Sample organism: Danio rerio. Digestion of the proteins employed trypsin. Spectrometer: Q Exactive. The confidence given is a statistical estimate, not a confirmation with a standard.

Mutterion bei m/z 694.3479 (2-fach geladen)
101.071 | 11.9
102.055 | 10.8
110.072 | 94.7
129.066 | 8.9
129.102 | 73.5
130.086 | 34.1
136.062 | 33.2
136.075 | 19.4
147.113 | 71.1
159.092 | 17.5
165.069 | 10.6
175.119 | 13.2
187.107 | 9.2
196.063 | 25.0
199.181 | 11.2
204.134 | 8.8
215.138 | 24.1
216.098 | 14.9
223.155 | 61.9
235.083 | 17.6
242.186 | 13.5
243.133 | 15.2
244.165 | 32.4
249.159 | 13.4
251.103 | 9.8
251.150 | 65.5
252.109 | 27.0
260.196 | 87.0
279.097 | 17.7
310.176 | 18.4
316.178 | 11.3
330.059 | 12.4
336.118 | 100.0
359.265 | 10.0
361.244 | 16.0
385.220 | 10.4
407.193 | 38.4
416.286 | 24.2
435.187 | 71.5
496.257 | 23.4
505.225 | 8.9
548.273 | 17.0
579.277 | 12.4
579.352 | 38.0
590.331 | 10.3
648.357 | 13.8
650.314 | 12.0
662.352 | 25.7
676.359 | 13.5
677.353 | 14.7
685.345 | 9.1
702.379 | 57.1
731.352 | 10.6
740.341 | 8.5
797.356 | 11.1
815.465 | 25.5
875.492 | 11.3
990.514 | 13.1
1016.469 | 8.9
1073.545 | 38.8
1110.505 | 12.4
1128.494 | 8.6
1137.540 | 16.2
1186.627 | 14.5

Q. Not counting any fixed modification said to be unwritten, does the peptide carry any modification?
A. Yes. On the peptide: oxidation on M3.

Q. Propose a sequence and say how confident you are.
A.
* HLM(ox)DNLGTETLK, 0.99

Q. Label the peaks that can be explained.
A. 102.055 -> Imm-E, 110.072 -> Imm-H, 129.102 -> y1-H2O, 130.086 -> y1-NH3, 147.113 -> y1, 223.155 -> a2, 242.186 -> y2-H2O, 251.150 -> b2, 260.196 -> y2, 361.244 -> y3, 505.225 -> b9-H2O++, 648.357 -> y6, 662.352 -> precursor-CH4SO++, 685.345 -> precursor-H2O++, 740.341 -> b6, 797.356 -> b7, 875.492 -> y8, 990.514 -> y9, 1073.545 -> y10-CH4SO, 1110.505 -> b10-H2O, 1128.494 -> b10, 1137.540 -> y10, 1186.627 -> y11-CH4SO

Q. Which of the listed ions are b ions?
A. b2, b6, b7 and b10.

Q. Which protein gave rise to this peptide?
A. Major vault protein (mvp, Q6P3L0), residues 801 to 812.

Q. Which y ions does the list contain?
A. y1, y2, y3, y6, y8, y9 and y10.